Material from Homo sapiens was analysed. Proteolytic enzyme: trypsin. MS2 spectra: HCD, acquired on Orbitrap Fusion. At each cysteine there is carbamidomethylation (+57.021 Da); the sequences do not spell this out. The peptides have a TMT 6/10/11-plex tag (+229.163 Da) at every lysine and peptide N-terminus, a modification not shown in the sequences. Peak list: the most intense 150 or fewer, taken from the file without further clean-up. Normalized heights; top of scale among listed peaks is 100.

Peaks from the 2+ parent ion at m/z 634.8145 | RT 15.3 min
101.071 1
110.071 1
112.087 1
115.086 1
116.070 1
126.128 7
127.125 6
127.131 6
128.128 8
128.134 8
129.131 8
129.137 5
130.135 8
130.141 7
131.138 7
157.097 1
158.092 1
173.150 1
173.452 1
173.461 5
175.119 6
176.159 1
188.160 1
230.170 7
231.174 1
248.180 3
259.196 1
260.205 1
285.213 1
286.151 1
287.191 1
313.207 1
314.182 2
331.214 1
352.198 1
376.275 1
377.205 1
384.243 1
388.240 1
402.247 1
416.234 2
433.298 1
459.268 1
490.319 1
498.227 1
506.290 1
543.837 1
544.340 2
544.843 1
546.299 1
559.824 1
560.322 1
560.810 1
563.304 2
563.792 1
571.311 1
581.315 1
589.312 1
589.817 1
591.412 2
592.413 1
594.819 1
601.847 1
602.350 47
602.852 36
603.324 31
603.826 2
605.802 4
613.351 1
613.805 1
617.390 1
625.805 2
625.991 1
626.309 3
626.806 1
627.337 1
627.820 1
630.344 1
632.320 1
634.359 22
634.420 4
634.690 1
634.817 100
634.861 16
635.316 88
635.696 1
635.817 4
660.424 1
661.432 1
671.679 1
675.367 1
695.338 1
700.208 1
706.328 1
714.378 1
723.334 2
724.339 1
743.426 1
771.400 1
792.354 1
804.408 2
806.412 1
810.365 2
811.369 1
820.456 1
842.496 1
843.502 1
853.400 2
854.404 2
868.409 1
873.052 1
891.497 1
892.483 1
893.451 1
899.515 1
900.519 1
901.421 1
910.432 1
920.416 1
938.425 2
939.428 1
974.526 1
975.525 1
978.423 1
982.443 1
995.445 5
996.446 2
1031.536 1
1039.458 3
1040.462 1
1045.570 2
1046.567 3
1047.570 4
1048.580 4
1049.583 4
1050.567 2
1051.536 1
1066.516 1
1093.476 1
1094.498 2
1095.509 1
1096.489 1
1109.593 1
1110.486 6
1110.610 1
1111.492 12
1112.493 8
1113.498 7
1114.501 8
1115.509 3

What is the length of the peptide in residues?
9 residues.

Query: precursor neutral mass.
Take the m/z, subtract 1.00728, multiply what remains by 2, and you get 1267.614 Da.

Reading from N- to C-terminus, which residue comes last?
Arginine, symbol R.

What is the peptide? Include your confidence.
1. GEFCSQGVR	99%

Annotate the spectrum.
y1 = 175.12 | y4 = 459.27 | y5 = 546.30 | y6 = 706.33 | y7 = 853.40 | y8 = 982.44 | b1 = 287.19 | b2 = 416.23 | b3 = 563.30 | b4 = 723.33 | b5 = 810.37 | b6 = 938.43 | b7 = 995.45 | y1-NH3 = 158.09 | y3-NH3 = 314.18 | b5-H2O = 792.35 | b6-H2O = 920.42 | b7-NH3 = 978.42 | a1 = 259.20 | a2 = 388.24 | a4 = 695.34 | a6 = 910.43 | p-H2O 2+ = 625.81 | p-NH3 2+ = 626.31 | p 2+ = 634.82 | immonium Q = 101.07 | immonium R-NH3 = 112.09 | tag ion = 230.17 | tag reporter = 126.13 | tag reporter = 127.13 | tag reporter = 127.13 | tag reporter = 128.13 | tag reporter = 128.13 | tag reporter = 129.13 | tag reporter = 129.14 | tag reporter = 130.14 | tag reporter = 130.14 | tag reporter = 131.14 | tag ion 13C = 231.17 | p-NH3 2+ 13C = 626.81 | p 2+ 13C = 635.32 | p 2+ 13C2 = 635.82 | b4 13C = 724.34 | b5 13C = 811.37 | y7 13C = 854.40 | b6 13C = 939.43 | b7 13C = 996.45
Probably co-isolated: M(+15.99)ACGLGGK, 2+, precursor 634.35. Ions: y1 = 376.28 | y2 = 433.30 | y3 = 490.32 | y5 = 660.42 | y6 = 820.46 | y7 = 891.50